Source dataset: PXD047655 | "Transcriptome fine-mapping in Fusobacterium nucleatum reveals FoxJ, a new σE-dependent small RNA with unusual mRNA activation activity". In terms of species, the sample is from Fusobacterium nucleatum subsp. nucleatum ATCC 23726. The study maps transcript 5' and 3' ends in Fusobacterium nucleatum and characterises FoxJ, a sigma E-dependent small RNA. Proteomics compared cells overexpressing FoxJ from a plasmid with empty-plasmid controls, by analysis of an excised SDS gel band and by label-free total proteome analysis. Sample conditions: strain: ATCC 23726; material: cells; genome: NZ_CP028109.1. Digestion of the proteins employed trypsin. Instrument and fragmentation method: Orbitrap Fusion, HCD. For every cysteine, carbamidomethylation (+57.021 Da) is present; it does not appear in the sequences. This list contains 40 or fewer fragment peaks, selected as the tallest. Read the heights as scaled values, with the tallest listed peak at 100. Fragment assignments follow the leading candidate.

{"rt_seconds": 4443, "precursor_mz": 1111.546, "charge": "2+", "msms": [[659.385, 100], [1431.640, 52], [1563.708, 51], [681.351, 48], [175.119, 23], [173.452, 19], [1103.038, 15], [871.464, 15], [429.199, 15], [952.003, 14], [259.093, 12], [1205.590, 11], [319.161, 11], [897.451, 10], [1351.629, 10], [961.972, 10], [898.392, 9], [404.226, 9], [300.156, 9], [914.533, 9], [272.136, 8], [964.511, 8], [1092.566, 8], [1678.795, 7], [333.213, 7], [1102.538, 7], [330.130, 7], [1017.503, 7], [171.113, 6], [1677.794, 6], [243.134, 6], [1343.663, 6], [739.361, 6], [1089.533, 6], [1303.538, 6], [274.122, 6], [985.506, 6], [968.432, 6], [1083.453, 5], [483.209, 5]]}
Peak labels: y1 +R = 175.119 | y6 = 659.385 | y8 +PD = 871.464 | y9 +N = 985.506 | y11 +GY = 1205.590 | y12++ +R = 681.351 | y16++ = 897.451 | y17++ +E = 961.972 | b2 +VA = 171.113 | b3 +E = 300.156 | b4 +E = 429.199 | b9 = 1017.503 | b12 +GYN = 1351.629 | b14 +PD = 1563.708 | y2-NH3 = 272.136 | y15-NH3 = 1677.794 | prec-H2O++ = 1102.538 | prec-NH3++ = 1103.038 | internal EE = 259.093 | internal AEE = 330.130 | y15-NH3 M+1 = 1678.795
Likeliest peptide: VAEEVFADRGYNPDGTLVNR (high, 90%)
Modified residues: none | Formula: C96H148N28O33 | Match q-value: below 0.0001 | From protein: 5-oxoprolinase subunit A (pxpA, Q8RG75)